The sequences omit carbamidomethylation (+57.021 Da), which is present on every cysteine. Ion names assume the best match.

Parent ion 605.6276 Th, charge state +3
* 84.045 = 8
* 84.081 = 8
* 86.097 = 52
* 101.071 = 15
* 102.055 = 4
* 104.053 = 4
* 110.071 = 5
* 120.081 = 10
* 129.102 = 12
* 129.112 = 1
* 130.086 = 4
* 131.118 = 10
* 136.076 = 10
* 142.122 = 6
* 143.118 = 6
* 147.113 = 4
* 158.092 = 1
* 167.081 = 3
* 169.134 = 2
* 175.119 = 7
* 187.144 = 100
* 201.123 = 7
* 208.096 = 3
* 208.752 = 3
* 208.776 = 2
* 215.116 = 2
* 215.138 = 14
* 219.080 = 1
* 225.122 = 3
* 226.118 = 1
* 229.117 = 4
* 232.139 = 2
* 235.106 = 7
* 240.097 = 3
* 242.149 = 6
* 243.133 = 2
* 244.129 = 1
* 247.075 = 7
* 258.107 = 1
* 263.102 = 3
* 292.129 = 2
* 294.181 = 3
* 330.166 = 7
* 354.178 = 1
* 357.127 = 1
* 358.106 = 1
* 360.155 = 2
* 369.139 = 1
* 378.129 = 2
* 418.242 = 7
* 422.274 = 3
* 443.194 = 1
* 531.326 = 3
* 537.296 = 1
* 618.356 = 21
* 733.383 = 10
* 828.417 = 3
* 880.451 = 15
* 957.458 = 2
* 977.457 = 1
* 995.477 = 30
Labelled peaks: 147.113 is y1; 294.181 is y2; 422.274 is y3; 537.296 is y4; 828.417 is y6; 957.458 is y7; 242.149 is b2; 129.102 is y1-H2O; 130.086 is y1-NH3; 225.122 is b2-NH3; 360.155 is internal MDL; 84.045 is immonium E-H2O; 84.081 is immonium K-NH3; 86.097 is immonium L/I; 101.071 is immonium Q; 102.055 is immonium E; 104.053 is immonium M; 120.081 is immonium F; 136.076 is immonium Y
Ranked matches:
1. LQMDLEQEYQDKFK [99%]
PTMs: none; Elemental formula: C80H123N19O27S; Calculated mass: 1813.8557 Da; Precursor error: +2.9 ppm; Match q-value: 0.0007; Protein's organism: Felis catus; Observed mass: 1813.861 Da

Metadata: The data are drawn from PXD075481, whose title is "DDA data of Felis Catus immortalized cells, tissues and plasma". Species sampled: Felis catus. Conditions of this sample: material: brain tissue; health: healthy. Protease: trypsin. These are HCD spectra acquired on Q Exactive HF.